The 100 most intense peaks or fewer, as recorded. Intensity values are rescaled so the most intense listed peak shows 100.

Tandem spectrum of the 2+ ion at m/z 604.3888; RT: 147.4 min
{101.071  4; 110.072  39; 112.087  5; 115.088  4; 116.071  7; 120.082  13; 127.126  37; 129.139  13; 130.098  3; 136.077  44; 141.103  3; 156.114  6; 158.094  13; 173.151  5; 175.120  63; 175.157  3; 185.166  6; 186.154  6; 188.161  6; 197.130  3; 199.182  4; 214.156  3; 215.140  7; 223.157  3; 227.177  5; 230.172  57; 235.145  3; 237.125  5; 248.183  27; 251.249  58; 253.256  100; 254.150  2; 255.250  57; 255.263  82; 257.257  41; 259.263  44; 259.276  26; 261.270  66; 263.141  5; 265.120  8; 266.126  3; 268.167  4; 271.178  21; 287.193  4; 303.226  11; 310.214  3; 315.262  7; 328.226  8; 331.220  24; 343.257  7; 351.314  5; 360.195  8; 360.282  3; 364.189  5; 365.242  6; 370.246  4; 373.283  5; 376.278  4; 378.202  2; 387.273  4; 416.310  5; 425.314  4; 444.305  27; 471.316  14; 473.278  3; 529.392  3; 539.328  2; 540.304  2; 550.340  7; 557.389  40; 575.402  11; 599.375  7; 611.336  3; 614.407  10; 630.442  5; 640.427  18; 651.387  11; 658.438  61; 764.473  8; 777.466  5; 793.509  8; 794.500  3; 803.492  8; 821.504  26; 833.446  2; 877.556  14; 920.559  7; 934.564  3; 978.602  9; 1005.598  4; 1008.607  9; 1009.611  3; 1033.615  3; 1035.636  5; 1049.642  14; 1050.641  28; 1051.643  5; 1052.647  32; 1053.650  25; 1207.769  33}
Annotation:
* 175.120 = y1 +R
* 387.273 = y3 +VL
* 550.340 = y4 +Y
* 651.387 = y5 +T
* 764.473 = y6 +L
* 877.556 = y7 +L
* 331.220 = b1 +[TMT6plex]-T
* 444.305 = b2 +L
* 557.389 = b3 +L
* 658.438 = b4 +T
* 821.504 = b5 +Y
* 158.094 = y1-NH3
* 271.178 = y2-NH3
* 370.246 = y3-NH3
* 640.427 = b4-H2O
* 803.492 = b5-H2O
* 303.226 = a1
* 416.310 = a2
* 529.392 = a3
* 630.442 = a4
* 793.509 = a5
* 1207.769 = prec
* 310.214 = LLT-H2O internal
* 328.226 = LLT internal
* 360.195 = LTY-H2O internal
* 364.189 = TYV internal
* 378.202 = LTY internal
* 112.087 = imm R-NH3
* 136.077 = imm Y
* 230.172 = whole tag
* 127.126 = reporter
* 129.139 = reporter
Putative IDs:
#1 [TMT6plex]-TLLTYVLR, probability 99%
Modified residues: a TMT 6/10/11-plex tag on the N-terminus | Formula: C54[13C]4H99N12[15N]O14 | Calculated mass: 1206.7539 Da | Error: +7.6 ppm | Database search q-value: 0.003 | Protein match: Nucleolin (MGAL_10B010794, A0A8B6CDF0) | Protein positions: 73-80 | Species: Mytilus galloprovincialis | Order not fixed by the main ion series: V6-L7

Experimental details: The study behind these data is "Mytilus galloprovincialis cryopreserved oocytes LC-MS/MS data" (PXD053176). The sample was prepared from Mytilus galloprovincialis. Experimental condition: material: oocytes; multiplexed conditions: seawater control, DMSO 1.5 M, ethylene glycol 1.5 M, each cryoprotectant with flash freezing or monitored slow freezing; fraction: 8. Protease used: trypsin. Mass spectrometer used: LTQ Orbitrap Elite.